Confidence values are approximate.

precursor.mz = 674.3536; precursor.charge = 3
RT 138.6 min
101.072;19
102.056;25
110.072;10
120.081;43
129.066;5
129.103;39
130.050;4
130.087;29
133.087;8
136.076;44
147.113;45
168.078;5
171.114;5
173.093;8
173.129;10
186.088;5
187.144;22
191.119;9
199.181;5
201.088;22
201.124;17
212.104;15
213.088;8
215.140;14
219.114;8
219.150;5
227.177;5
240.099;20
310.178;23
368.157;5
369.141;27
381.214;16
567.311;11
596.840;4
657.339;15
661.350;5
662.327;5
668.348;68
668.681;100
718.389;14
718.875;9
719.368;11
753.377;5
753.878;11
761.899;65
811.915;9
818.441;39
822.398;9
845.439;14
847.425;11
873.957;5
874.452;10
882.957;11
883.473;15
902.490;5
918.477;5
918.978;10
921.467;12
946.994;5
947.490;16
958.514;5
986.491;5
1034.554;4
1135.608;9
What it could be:
- QGAELSNEERNLLSVAYK - 99%
Monoisotopic mass: 2020.0225 Da; Bond coverage: 11 of 17; Observed mass: 2020.039 Da
What each peak is:
- a1, 101.072
- Imm-E, 102.056
- int. GA, 129.066
- y1-H2O, 129.103
- y1-NH3, 130.087
- Imm-Y, 136.076
- y1, 147.113
- b2-H2O, 168.078
- int. VA, 171.114
- int. AE-CO, 173.093
- int. LS-CO, 173.129
- b2, 186.088
- int. LL-CO, 199.181
- int. AE, 201.088
- int. LS, 201.124
- int. LL, 227.177
- b3-NH3, 240.099
- y2, 310.178
- b4-H2O, 368.157
- b4-NH3, 369.141
- y3, 381.214
- y5, 567.311
- y10++, 596.840
- b12-H2O++, 662.327
- precursor-H2O+++, 668.348
- precursor-NH3+++, 668.681
- y12++, 718.389
- y13-NH3++, 753.377
- y13++, 761.899
- b15-H2O++, 811.915
- y14++, 818.441
- b16-H2O++, 847.425
- y15-H2O++, 873.957
- y15-NH3++, 874.452
- y15++, 882.957
- y16++, 918.477
- y16++ isotope, 918.978
- y17++, 946.994

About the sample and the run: Source organism: Homo sapiens. The sample: method: Q Exactive, LC-MS/MS. Ions fragmented via HCD.